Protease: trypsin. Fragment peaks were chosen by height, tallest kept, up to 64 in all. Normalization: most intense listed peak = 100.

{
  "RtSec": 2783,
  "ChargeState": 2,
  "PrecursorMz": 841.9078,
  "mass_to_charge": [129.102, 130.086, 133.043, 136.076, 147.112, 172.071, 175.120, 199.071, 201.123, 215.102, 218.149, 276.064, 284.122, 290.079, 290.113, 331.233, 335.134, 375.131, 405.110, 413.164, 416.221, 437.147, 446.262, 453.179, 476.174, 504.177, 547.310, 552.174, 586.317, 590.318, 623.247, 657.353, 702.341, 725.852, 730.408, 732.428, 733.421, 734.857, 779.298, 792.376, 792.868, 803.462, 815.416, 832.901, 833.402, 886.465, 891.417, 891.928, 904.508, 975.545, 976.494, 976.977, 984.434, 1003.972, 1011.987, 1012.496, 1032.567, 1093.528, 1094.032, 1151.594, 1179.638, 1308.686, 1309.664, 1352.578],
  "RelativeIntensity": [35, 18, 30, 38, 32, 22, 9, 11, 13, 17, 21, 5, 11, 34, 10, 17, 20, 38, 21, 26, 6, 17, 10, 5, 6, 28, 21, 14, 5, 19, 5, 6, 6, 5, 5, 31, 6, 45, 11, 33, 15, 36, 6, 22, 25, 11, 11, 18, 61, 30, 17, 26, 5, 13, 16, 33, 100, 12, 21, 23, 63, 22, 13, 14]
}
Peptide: VDC(cam)EFGATAGKTDLAK
Certainty: 99%
Chemical formula: C71H115N19O26S
Mass error: +1.7 ppm
Intensity explained: 67%
Backbone bonds with an ion: 14 of 15
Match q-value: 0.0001
Observed mass: 1681.801 Da
What each peak is:
- y1-H2O, 129.102
- y1-NH3, 130.086
- C(cam) immonium, 133.043
- y1, 147.112
- y2-NH3, 201.123
- b2, 215.102
- y2, 218.149
- int(DC(cam)), 276.064
- int(C(cam)E), 290.079
- y3, 331.233
- b3, 375.131
- int(DC(cam)E), 405.110
- int(C(cam)EF), 437.147
- y4, 446.262
- b4, 504.177
- y5, 547.310
- int(DC(cam)EF), 552.174
- y12++, 590.318
- y14-H2O++, 725.852
- y7, 732.428
- y14++, 734.857
- b7, 779.298
- y15++, 792.376
- y8, 803.462
- precursor-H2O++, 832.901
- precursor-NH3++, 833.402
- y9, 904.508
- y10, 975.545
- y11, 1032.567
- y12, 1179.638
- y13, 1308.686
- b13, 1352.578